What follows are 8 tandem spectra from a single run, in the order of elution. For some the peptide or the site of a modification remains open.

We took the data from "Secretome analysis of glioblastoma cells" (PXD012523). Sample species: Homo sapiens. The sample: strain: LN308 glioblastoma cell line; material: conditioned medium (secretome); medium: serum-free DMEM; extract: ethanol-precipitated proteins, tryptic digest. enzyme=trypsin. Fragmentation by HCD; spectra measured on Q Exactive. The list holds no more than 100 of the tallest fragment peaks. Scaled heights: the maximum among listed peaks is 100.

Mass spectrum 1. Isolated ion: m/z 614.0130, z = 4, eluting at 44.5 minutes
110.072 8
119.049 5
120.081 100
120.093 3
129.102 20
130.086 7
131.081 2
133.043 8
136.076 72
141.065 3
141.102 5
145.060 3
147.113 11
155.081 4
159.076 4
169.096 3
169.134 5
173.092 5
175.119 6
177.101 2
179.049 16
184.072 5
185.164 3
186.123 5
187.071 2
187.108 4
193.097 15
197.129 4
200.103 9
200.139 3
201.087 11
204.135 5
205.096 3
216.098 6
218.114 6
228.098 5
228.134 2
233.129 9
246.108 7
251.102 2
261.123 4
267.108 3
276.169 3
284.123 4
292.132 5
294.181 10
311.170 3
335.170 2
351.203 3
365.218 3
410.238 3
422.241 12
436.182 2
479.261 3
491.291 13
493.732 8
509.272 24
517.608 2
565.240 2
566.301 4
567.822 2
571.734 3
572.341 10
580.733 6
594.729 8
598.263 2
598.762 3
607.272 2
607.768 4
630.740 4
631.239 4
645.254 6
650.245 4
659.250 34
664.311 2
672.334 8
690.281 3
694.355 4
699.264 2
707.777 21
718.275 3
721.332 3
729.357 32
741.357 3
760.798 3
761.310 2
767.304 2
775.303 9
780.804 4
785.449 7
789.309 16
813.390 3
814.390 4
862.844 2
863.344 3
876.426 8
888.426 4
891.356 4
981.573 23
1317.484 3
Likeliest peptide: [Carbamidomethyl]-GTDKC[Carbamidomethyl]AC[Carbamidomethyl]SNHEPYFGYSGAFK
Estimated confidence: weak
Lower-ranked matches: GTDK[Carbamidomethyl]C[Carbamidomethyl]AC[Carbamidomethyl]SNHEPYFGYSGAFK (very weak); GTDKC[Carbamidomethyl]AC[Carbamidomethyl]SNH[Carbamidomethyl]EPYFGYSGAFK (very weak)
Measured neutral mass: 2452.023 Da
Interpreted peaks, assuming the first: 110.07 is imm. H, 120.08 is imm. F, 129.10 is y1-H2O, 130.09 is y1-NH3, 133.04 is imm. C(cam), 136.08 is imm. Y, 145.06 is int SG, 147.11 is y1, 177.10 is int FG-CO, 205.10 is int FG, 216.10 is b2, 233.13 is int PY-CO, 251.10 is int YS, 261.12 is int PY, 267.11 is int HE, 276.17 is y2-H2O, 294.18 is y2, 365.22 is y3, 422.24 is y4, 509.27 is y5, 594.73 is b10^2, 650.25 is b11-H2O^2, 659.25 is b11^2, 672.33 is y6, 690.28 is b6, 699.26 is b12-NH3^2, 707.78 is b12^2, 729.36 is y7, 789.31 is b13^2, 862.84 is b14^2, 863.34 is b14^2 isotope, 876.43 is y8, 891.36 is b15^2, 1317.48 is b11

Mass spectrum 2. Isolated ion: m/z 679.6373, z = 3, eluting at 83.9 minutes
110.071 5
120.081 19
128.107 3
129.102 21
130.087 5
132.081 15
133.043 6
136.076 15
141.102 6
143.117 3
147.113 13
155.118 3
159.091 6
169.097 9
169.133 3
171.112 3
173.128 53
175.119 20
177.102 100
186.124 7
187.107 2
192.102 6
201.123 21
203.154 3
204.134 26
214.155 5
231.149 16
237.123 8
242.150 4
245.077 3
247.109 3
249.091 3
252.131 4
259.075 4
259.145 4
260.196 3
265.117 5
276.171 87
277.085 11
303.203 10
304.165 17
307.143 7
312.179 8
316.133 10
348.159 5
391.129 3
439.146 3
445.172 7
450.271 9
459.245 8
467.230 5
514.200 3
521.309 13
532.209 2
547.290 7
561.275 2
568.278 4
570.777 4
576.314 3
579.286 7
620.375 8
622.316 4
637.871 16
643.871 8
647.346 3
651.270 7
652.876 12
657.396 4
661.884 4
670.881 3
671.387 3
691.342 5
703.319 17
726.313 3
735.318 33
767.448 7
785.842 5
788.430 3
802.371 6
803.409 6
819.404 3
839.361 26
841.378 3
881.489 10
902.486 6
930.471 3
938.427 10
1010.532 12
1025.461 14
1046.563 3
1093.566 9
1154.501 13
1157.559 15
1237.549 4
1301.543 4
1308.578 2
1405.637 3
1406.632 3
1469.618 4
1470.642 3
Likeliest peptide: [Carbamidomethyl]-FVYTPAM[Oxidation]ESVC[Carbamidomethyl]GYFHR
Estimated confidence: moderate
Measured neutral mass: 2035.890 Da
Interpreted peaks: 110.07 is imm. H, 120.08 is imm. F, 133.04 is imm. C(cam), 136.08 is imm. Y, 141.10 is int PA-CO, 169.10 is int PA, 175.12 is y1, 177.10 is a1, 187.11 is int SV, 237.12 is int YT-CO, 247.11 is int YT-H2O, 249.09 is int M[Oxidation]E-CO, 259.08 is int M[Oxidation]E-H2O, 265.12 is int YT, 276.17 is a2, 277.09 is int M[Oxidation]E, 304.17 is b2, 312.18 is y2, 316.13 is int PAM[Oxidation], 445.17 is int PAM[Oxidation]E, 459.25 is y3, 467.23 is b3, 532.21 is int PAM[Oxidation]ES, 568.28 is b4, 622.32 is y4, 651.27 is y10^2, 703.32 is y12-CH4SO^2, 726.31 is y12-H2O^2, 735.32 is y12^2, 785.84 is y13^2, 819.40 is b7-CH4SO, 839.36 is y6, 938.43 is y7, 1025.46 is y8, 1154.50 is y9, 1301.54 is y10, 1308.58 is y11-CH4SO, 1405.64 is y12-CH4SO, 1406.63 is y12-CH4SO isotope, 1469.62 is y12

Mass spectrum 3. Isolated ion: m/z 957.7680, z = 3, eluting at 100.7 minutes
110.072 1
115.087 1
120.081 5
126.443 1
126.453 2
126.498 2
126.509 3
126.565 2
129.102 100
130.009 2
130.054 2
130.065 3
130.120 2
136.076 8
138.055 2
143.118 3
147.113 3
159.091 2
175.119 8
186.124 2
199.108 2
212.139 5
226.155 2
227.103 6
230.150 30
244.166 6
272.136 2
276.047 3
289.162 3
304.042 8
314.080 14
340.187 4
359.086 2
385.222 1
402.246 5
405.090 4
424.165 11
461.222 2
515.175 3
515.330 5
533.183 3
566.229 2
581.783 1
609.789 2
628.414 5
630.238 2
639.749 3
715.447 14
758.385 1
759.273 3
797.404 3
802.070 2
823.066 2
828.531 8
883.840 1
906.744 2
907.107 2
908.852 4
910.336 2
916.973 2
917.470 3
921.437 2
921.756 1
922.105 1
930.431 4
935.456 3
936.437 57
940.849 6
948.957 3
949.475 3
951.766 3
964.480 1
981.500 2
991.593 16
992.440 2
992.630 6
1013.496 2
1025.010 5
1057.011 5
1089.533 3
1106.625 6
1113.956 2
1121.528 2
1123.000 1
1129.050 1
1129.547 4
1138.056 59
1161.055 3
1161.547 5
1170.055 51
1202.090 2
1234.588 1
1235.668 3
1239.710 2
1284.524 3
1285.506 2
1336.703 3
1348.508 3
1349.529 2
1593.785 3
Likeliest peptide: C[Pyro-carbamidomethyl]C[Carbamidomethyl]TKPESERM[Oxidation]PC[Carbamidomethyl]TEDYLSLILNR
Estimated confidence: strong
Mods: cyclised carbamidomethylation on C1, carbamidomethylation on C2, oxidation on M10 and carbamidomethylation on C12
Backbone bonds with an ion: 19 of 22
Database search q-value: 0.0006
Protein match: Albumin (ALB, P02769)
Measured neutral mass: 2870.282 Da
Interpreted peaks: 136.08 is imm. Y, 175.12 is y1, 272.14 is y2-NH3, 276.05 is a2, 289.16 is y2, 304.04 is b2, 385.22 is y3-NH3, 402.25 is y3, 405.09 is b3, 515.18 is b4-H2O, 515.33 is y4, 533.18 is b4, 566.23 is b9^2, 628.41 is y5, 630.24 is b5, 639.75 is b10^2, 715.45 is y6, 759.27 is b6, 797.40 is y13^2, 823.07 is y20^3, 828.53 is y7, 936.44 is p-CH4SO^3, 940.85 is b15^2, 951.77 is p-H2O^3, 991.59 is y8, 1013.50 is y16^2, 1025.01 is y17-CH4SO^2, 1057.01 is y17^2, 1089.53 is y18-CH4SO^2, 1106.63 is y9, 1121.53 is y18^2, 1138.06 is y19-CH4SO^2, 1161.06 is y19-H2O^2, 1161.55 is y19-NH3^2, 1170.06 is y19^2, 1235.67 is y10, 1336.70 is y11, 1593.79 is y13

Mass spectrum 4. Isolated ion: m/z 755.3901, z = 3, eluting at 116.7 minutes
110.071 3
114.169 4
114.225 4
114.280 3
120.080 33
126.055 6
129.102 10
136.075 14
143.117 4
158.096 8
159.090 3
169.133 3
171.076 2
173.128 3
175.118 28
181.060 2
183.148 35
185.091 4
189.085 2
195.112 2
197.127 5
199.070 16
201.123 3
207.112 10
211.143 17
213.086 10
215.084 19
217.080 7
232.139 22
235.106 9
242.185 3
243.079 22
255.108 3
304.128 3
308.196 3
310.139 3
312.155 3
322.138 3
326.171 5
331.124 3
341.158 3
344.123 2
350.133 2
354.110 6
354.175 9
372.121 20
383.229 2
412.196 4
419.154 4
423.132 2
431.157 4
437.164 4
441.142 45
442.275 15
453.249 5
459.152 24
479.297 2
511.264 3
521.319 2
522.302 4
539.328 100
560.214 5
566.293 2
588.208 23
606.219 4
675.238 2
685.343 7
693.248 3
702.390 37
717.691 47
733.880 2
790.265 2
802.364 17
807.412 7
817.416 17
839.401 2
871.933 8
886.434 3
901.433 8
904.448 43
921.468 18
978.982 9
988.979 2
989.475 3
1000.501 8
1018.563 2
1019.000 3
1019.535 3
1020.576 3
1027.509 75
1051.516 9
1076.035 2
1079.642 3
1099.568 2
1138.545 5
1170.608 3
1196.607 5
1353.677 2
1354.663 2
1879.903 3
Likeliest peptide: LPPDVEFNRPFLC[Carbamidomethyl]ILYDR
Estimated confidence: very strong
Mods: carbamidomethylation on C13
Backbone bonds with an ion: 11 of 17
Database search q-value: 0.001
Protein match: Alpha-1-antiproteinase (SERPINA1, P34955)
Measured neutral mass: 2263.148 Da
Termini: one end was not made by the enzyme
Interpreted peaks: 120.08 is imm. F, 136.08 is imm. Y, 175.12 is y1, 183.15 is a2, 211.14 is b2, 308.20 is b3, 310.14 is int PPD, 312.16 is int PDV, 566.29 is y4, 685.34 is y16^3, 717.69 is y17^3, 733.88 is y11^2, 807.41 is y12^2, 839.40 is y6, 871.93 is y13^2, 921.47 is y14^2, 978.98 is y15^2, 1019.00 is y16-NH3^2, 1027.51 is y16^2, 1051.52 is b9-NH3, 1076.04 is y17^2, 1196.61 is y9

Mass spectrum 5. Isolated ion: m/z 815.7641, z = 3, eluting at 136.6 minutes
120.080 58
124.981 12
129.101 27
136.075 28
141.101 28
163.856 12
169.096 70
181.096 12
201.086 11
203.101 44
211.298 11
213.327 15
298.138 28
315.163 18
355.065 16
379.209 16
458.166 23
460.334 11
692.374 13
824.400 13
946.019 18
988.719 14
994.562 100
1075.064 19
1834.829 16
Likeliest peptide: [Delta:H(2)C(2)]-AAEC[Carbamidomethyl]PAGFVRPPLIIFSVDGFR
Estimated confidence: weak
Measured neutral mass: 2444.270 Da
Interpreted peaks: 120.08 is imm. F, 141.10 is a2, 169.10 is b2, 201.09 is int AE, 298.14 is b3, 379.21 is y3, 458.17 is b4, 946.02 is y17^2, 994.56 is y18^2

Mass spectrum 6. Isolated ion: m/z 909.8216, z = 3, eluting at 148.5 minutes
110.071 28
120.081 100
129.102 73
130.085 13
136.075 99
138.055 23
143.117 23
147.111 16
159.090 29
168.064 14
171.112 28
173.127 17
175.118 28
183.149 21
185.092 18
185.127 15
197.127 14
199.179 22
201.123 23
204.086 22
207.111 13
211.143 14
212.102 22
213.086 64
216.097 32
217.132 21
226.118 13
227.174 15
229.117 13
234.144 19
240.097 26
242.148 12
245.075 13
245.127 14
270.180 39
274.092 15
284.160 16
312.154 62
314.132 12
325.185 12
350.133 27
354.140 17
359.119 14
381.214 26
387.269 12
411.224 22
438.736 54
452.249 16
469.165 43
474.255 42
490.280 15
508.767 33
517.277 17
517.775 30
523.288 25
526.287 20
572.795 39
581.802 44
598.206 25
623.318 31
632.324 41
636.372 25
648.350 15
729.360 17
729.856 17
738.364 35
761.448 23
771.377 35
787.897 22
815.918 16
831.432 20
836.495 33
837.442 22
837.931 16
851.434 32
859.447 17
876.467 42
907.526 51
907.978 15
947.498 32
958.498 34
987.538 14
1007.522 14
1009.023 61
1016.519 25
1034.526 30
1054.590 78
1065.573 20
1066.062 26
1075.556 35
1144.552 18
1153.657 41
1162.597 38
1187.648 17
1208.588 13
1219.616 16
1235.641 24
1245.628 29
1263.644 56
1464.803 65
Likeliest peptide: [Delta:H(2)C(2)]-RGIHSAIDASQTPDVVFASILAAFSK
Estimated confidence: weak
Measured neutral mass: 2726.443 Da
Interpreted peaks: 110.07 is imm. H, 120.08 is imm. F, 129.10 is y1-H2O, 130.09 is y1-NH3, 143.12 is int GI-CO, 147.11 is y1, 171.11 is int GI, 173.13 is int SI-CO, 185.09 is int PD-CO, 185.13 is int AI, 199.18 is int IL-CO, 201.12 is int SI, 213.09 is int PD, 216.10 is int SQ, 227.17 is int IL, 229.12 is int ID, 234.14 is y2, 312.15 is int PDV, 314.13 is int TPD, 381.21 is y3, 411.22 is int PDVV, 438.74 is b8^2, 452.25 is y4, 474.26 is b9^2, 490.28 is b4, 508.77 is b10-H2O^2, 517.78 is b10^2, 523.29 is y5, 572.80 is b11-H2O^2, 581.80 is b11^2, 623.32 is b12-H2O^2, 632.32 is b12^2, 636.37 is y6, 648.35 is b6, 729.36 is b14-H2O^2, 729.86 is b14-NH3^2, 738.36 is b14^2, 761.45 is b7, 787.90 is b15^2, 836.50 is y8, 837.44 is b16^2, 859.45 is b8-NH3, 876.47 is b8, 907.53 is y9, 947.50 is b9, 1016.52 is b10-H2O, 1034.53 is b10, 1054.59 is y10, 1153.66 is y11, 1162.60 is b11, 1235.64 is y24-H2O^2, 1245.63 is b12-H2O, 1263.64 is b12, 1464.80 is y14

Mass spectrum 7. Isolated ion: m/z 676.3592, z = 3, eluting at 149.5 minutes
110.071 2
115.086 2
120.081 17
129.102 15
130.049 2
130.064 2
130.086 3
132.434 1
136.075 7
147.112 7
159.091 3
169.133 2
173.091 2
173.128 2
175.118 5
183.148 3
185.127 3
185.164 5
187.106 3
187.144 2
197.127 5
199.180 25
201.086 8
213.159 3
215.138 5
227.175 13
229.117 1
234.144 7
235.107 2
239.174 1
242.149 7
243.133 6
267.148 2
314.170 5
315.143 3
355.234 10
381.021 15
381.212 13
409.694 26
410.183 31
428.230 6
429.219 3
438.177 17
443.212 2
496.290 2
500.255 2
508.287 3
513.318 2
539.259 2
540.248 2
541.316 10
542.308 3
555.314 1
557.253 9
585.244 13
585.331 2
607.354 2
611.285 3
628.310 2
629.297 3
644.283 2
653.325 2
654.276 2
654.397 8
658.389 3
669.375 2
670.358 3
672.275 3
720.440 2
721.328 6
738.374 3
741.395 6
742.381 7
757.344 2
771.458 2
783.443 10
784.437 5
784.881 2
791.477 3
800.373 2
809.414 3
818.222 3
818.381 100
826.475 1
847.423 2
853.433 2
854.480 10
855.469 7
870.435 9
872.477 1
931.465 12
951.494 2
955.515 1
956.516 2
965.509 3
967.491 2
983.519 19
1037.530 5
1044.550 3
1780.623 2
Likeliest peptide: IIQWLEAEIIPD[Dehydrated]GWFSK
Estimated confidence: strong
Mods: dehydration on D12
Backbone bonds with an ion: 13 of 16
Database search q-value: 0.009
Protein match: Follistatin-related protein 1 (FSTL1, Q12841)
Measured neutral mass: 2026.056 Da
Interpreted peaks: 120.08 is imm. F, 129.10 is y1-H2O, 130.09 is y1-NH3, 147.11 is y1, 159.09 is imm. W, 173.09 is int EA-CO, 199.18 is a2, 201.09 is int EA, 215.14 is int LE-CO, 227.18 is b2, 234.14 is y2, 235.11 is int FS, 242.15 is int IQ, 243.13 is int LE, 314.17 is int LEA, 315.14 is int QW, 355.23 is b3, 381.21 is y3, 409.69 is y7^2, 428.23 is int IQW, 438.18 is int PD[Dehydrated]GW, 443.21 is int LEAE, 513.32 is a4, 541.32 is b4, 585.24 is int PD[Dehydrated]GWF, 654.40 is b5, 670.36 is p-H2O^3, 672.28 is int PD[Dehydrated]GWFS, 721.33 is y6, 783.44 is b6, 800.37 is y7-H2O, 818.38 is y7, 826.48 is a7, 854.48 is b7, 931.47 is y8, 965.51 is b8-H2O, 983.52 is b8, 1044.55 is y9

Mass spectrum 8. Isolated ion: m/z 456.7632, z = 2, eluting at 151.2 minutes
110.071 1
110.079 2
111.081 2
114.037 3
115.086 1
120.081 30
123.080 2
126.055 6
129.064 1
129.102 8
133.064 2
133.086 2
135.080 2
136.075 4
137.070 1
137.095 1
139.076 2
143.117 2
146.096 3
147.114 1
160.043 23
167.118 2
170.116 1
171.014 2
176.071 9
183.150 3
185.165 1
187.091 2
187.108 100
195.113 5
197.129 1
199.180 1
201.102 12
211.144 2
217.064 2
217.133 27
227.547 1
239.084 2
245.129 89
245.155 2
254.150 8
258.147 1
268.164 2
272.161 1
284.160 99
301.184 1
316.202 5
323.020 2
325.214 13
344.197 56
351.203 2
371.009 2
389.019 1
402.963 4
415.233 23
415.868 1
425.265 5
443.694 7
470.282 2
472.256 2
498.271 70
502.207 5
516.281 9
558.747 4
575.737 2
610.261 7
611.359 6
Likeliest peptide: [Delta:H(2)C(2)]-FAVATLPPA
Estimated confidence: strong
Mods: an acetaldehyde adduct on the N-terminus
Backbone bonds with an ion: 6 of 8
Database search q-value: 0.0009
Protein match: Proteasome subunit beta type-6 (PSMB6, P28072)
Measured neutral mass: 911.512 Da
Interpreted peaks: 120.08 is imm. F, 146.10 is a1, 167.12 is int PP-CO, 183.15 is int LP-CO, 187.11 is y2, 195.11 is int PP, 211.14 is int LP, 217.13 is a2, 245.13 is b2, 254.15 is int VAT-H2O, 272.16 is int VAT, 284.16 is y3, 316.20 is a3, 344.20 is b3, 415.23 is b4, 498.27 is b5-H2O, 516.28 is b5, 611.36 is b6-H2O